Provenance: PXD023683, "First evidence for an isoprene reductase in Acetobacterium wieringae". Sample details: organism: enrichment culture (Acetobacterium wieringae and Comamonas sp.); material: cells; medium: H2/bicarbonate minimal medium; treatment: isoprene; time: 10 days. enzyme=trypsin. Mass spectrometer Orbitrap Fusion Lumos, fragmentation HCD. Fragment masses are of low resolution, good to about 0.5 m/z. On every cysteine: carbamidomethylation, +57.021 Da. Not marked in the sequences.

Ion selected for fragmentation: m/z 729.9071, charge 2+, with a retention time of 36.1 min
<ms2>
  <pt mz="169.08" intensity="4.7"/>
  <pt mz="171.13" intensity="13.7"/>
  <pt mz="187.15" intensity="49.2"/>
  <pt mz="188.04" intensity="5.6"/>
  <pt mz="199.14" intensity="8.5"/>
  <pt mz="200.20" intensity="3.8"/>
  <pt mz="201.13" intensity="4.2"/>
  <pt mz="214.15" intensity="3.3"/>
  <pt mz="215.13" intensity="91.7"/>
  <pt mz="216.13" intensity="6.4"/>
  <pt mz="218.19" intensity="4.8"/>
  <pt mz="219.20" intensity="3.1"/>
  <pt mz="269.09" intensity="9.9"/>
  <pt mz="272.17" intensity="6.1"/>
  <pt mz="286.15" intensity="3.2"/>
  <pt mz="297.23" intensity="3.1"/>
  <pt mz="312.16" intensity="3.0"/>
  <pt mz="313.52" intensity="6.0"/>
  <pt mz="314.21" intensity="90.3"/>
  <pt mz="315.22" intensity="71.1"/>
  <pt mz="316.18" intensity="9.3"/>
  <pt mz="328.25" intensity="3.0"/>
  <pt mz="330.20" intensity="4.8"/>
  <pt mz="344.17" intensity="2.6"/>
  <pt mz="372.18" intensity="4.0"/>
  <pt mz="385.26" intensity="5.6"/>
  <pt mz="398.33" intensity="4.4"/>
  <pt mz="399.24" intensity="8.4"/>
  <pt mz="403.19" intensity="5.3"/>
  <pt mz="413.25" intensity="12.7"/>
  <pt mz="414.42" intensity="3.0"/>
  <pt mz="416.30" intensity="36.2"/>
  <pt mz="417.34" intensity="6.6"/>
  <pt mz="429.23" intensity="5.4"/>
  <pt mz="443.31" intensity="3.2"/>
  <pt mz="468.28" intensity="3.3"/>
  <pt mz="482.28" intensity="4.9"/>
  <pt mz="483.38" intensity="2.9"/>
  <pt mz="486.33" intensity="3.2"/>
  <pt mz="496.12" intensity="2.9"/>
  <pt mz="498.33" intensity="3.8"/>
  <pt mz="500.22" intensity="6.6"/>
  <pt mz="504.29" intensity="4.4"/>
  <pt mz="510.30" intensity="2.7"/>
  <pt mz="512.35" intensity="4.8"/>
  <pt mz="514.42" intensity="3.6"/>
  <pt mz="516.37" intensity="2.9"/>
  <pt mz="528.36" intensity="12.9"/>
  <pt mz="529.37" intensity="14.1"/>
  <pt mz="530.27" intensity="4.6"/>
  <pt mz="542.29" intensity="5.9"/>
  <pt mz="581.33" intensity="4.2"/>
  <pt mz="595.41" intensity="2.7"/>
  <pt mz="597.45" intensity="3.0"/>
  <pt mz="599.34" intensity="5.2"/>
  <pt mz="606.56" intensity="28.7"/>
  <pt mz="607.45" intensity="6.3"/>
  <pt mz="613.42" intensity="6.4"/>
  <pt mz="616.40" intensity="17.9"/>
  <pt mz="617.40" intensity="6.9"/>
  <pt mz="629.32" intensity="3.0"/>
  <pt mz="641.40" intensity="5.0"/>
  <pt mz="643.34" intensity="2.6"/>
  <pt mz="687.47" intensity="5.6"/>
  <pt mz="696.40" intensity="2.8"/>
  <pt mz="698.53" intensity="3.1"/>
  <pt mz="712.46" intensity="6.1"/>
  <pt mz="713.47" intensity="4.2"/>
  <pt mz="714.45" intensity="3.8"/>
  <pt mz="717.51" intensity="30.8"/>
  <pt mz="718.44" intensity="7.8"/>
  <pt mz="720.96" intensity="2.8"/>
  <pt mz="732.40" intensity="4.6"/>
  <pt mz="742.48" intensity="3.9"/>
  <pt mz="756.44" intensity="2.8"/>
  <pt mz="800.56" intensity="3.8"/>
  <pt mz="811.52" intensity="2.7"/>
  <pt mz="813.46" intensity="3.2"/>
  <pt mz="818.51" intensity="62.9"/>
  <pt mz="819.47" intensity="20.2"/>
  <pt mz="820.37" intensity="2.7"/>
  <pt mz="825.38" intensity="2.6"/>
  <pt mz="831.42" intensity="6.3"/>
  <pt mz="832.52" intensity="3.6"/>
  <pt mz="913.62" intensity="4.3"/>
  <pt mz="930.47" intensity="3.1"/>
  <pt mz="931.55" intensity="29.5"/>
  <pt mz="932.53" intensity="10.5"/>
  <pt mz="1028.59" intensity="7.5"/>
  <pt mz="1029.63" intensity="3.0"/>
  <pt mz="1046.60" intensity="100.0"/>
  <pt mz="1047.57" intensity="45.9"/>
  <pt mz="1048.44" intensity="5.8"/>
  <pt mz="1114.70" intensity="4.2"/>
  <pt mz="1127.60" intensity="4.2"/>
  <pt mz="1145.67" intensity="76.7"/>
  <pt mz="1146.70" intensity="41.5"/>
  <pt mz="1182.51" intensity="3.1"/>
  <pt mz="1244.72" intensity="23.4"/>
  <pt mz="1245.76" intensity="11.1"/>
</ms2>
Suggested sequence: DVVVDITTSITPAK
P(correct): 99%
Elemental formula: C64H111N15O23
Calculated monoisotopic mass: 1457.7977 Da
Error: +1.3 ppm
Intensity explained: 72%
Bond coverage: 10 of 13
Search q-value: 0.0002
Neutral mass: 1457.800 Da
Ions assigned:
y2 218.19
y4 416.30
y5 529.37
y6 616.40
y7 717.51
y8 818.51
y9 931.55
y10 1046.60
y11 1145.67
y12 1244.72
b2 215.13
b3 314.21
b4 413.25
b5 528.36
b6 641.40
b7 742.48
b9 930.47
y2-NH3 201.13
y4-H2O 398.33
y4-NH3 399.24
y5-NH3 512.35
y6-NH3 599.34
y8-H2O 800.56
y10-H2O 1028.59
b5-H2O 510.30
b8-H2O 825.38
a2 187.15
a3 286.15
a4 385.26
a5 500.22
a6 613.42
b4 13C 414.42
y4 13C 417.34
y5 13C 530.27
y6 13C 617.40
y7 13C 718.44
y8 13C 819.47
y9 13C 932.53
y10 13C 1047.57
y11 13C 1146.70
y12 13C 1245.76